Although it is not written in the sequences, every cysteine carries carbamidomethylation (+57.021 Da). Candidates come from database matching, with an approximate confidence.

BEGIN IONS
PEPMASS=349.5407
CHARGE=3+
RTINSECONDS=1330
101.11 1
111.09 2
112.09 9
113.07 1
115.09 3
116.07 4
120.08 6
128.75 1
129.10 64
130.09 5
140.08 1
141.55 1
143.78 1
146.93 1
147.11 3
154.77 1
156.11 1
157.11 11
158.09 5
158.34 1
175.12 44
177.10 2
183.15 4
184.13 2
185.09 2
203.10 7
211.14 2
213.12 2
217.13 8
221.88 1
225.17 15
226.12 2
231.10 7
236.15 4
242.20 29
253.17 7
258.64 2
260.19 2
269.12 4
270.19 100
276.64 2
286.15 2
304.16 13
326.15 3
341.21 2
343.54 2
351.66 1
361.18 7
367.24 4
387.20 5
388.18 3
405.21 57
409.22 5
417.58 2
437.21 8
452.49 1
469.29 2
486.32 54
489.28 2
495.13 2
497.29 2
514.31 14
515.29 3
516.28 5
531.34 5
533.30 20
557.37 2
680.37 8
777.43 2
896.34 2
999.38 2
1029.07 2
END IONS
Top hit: RLPFKTER
Probability correct: 99%
Theoretical neutral mass: 1045.6033 Da
Backbone bonds with an ion: 6 of 7
Protein match: Zinc finger, SWIM domain protein (Fjoh_4732, A5FAP2)
Location: 357-364
Organism: Flavobacterium johnsoniae
Stretches of unproven order: R1-L2
Peak labels: 101.11 [Imm-K], 112.09 [Imm-R-NH3], 120.08 [Imm-F], 157.11 [y1-H2O], 158.09 [y1-NH3], 175.12 [y1], 183.15 [LP-CO internal], 184.13 [b3++], 203.10 [TE-CO internal], 211.14 [LP internal], 231.10 [TE internal], 242.20 [a2], 253.17 [b2-NH3], 258.64 [y4-NH3++], 270.19 [b2], 286.15 [y2-H2O], 304.16 [y2], 343.54 [precursor-H2O+++], 367.24 [b3], 387.20 [y3-H2O], 388.18 [y3-NH3], 405.21 [y3], 486.32 [a4], 497.29 [b4-NH3], 514.31 [b4], 515.29 [y4-H2O], 516.28 [y4-NH3], 533.30 [y4], 680.37 [y5], 777.43 [y6]

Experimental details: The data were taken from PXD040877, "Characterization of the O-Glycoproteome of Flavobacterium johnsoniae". This one is from Flavobacterium johnsoniae UW101. Sample conditions: strain: UW101; extract: SDS-PAGE gel bands, trypsin digest. Digestion enzyme: trypsin. Data were collected on Orbitrap Fusion Lumos.